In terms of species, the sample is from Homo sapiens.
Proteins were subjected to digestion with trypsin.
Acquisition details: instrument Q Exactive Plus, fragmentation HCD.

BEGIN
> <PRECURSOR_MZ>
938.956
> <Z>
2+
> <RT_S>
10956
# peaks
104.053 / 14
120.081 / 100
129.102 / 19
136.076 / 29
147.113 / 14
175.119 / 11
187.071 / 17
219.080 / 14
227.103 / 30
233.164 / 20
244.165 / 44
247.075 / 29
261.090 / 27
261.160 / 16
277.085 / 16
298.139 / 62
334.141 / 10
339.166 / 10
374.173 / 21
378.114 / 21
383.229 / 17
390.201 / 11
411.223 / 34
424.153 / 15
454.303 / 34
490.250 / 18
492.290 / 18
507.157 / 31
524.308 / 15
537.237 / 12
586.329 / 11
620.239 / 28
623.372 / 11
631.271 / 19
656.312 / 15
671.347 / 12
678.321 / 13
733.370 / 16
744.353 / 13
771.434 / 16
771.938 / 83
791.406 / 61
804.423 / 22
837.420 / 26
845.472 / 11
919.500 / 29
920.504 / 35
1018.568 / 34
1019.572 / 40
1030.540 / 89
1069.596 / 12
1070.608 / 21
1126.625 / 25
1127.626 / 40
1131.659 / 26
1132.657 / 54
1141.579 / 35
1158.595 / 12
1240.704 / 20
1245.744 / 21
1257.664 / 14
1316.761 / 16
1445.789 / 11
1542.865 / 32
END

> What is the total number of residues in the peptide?
17 residues.

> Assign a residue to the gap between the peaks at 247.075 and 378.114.
The difference is 131.039, which corresponds to methionine (M), residue mass 131.040.

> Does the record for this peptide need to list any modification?
No, there is none to report.

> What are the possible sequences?
#1 DMMELVQPSISGVDLDK, 99%

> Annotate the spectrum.
147.113 (y1); 490.250 (y4); 733.370 (y7); 1030.540 (y10); 1158.595 (y11); 1257.664 (y12); 247.075 (b2); 378.114 (b3); 507.157 (b4); 620.239 (b5); 129.102 (y1-H2O); 1141.579 (y11-NH3); 219.080 (a2); 374.173 (internal-MEL); 104.053 (imm(M))
Likely also present: DAFPEAIIVKPSDIFGR, charge 2, m/z 938.00; its peaks: 175.119 (y1); 187.071 (b2); 334.141 (b3); 492.290 (y4); 631.271 (b6); 744.353 (b7); 791.406 (y7); 919.500 (y8); 1018.568 (y9)